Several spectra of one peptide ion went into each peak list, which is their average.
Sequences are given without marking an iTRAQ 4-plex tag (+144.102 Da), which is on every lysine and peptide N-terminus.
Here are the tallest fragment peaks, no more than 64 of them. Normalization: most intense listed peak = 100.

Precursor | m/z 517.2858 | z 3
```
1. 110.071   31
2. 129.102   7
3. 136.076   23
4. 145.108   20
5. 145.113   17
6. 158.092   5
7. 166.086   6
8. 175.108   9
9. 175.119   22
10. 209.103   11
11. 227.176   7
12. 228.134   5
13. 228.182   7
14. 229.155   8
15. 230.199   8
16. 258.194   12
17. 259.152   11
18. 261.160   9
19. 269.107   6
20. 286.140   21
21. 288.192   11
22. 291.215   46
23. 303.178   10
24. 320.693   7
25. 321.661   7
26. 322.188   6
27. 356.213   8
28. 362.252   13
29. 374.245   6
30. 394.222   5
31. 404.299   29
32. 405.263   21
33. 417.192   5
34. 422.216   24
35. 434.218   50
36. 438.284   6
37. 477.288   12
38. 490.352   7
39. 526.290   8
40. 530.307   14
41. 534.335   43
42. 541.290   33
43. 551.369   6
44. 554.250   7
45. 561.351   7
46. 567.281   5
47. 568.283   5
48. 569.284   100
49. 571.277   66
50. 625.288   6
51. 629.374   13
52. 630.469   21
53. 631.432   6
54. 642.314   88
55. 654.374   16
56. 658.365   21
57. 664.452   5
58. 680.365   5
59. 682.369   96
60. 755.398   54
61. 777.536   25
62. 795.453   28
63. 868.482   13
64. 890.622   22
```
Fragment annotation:
175.119 → y1 +R
303.178 → y2 +Q
434.218 → y3 +M
571.277 → y4 +H
286.140 → y4++
642.314 → y5 +A
321.661 → y5++
755.398 → y6 +L
868.482 → y7 +I
259.152 → b1 +N
422.216 → b2 +Y
569.284 → b3 +F
682.369 → b4 +L
795.453 → b5 +I
158.092 → y1-NH3
417.192 → y3-NH3
554.250 → y4-NH3
625.288 → y5-NH3
394.222 → a2
541.290 → a3
654.374 → a4
209.103 → int AH
227.176 → int LI
261.160 → int FL
269.107 → int HM
322.188 → int LAH
374.245 → int FLI
110.071 → H immonium
136.076 → Y immonium
145.108 → intact tag
Top candidate: NYFLILAHMQR - 0.99
Elemental formula: C69[13C]3H112N19[15N]O16S | Theoretical neutral mass: 1548.8357 Da | Share of listed intensity explained: 64% | Residues whose order the peaks leave open: none

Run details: Taxon: Plasmodium falciparum. How were the ions fragmented? By HCD.